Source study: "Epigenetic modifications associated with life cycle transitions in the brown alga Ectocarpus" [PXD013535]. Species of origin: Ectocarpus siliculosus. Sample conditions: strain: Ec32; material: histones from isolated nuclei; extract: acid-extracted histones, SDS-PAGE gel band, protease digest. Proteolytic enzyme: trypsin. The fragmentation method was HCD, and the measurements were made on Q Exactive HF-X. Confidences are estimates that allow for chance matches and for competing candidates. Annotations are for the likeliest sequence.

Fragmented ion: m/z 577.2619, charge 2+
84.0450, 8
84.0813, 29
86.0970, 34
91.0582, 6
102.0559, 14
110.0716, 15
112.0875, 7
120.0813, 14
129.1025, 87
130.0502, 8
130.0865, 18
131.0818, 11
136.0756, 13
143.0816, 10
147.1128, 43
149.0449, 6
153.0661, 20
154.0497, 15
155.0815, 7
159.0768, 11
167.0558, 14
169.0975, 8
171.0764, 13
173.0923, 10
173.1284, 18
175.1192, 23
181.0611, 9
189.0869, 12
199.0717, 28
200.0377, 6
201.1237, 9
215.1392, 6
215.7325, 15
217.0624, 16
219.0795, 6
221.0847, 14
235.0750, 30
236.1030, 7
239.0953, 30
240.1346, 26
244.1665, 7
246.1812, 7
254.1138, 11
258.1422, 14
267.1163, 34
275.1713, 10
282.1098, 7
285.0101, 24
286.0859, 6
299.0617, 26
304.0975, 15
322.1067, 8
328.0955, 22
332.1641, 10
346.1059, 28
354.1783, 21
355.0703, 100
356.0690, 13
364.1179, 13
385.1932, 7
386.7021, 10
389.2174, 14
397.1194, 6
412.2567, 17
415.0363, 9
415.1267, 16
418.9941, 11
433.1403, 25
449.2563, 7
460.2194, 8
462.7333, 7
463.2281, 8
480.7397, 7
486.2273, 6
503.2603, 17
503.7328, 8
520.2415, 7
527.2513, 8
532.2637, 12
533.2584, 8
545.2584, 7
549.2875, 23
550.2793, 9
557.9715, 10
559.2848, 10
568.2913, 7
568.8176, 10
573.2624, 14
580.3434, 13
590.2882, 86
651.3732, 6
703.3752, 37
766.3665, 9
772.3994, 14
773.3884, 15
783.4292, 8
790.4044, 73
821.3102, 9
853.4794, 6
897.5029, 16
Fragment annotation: [(147.11, "y_1"), (275.17, "y_2"), (389.22, "y_3"), (503.26, "y_4"), (590.29, "y_5"), (703.38, "y_6"), (790.40, "y_7"), (130.05, "b_1"), (364.12, "b_3"), (129.10, "y_1-H2O"), (130.09, "y_1-NH3"), (258.14, "y_2-NH3"), (486.23, "y_4-NH3"), (573.26, "y_5-NH3"), (772.40, "y_7-H2O"), (773.39, "y_7-NH3"), (386.70, "y_7-H2O++"), (460.22, "y_8-H2O++"), (503.73, "y_9-H2O++"), (199.07, "b_2-H2O"), (346.11, "b_3-H2O"), (433.14, "b_4-H2O"), (102.06, "a_1"), (189.09, "a_2"), (304.10, "int(SM(+15.99)S-H2O)"), (322.11, "int(SM(+15.99)S)"), (84.05, "imm. Q-NH3"), (84.08, "imm. K-NH3"), (86.10, "imm. L/I")]
Top candidate: (+42.01)-SSM(+15.99)SLSNNQK (high, 99%)
Chemical formula: C44H76N14O20S | Calculated monoisotopic mass: 1152.5081 Da | Error: +1.0 ppm | Bonds covered: 8 of 9 | Protein: WD repeat domain phosphoinositide-interacting protein 3 (Esi_0515_0001, D7G3N5)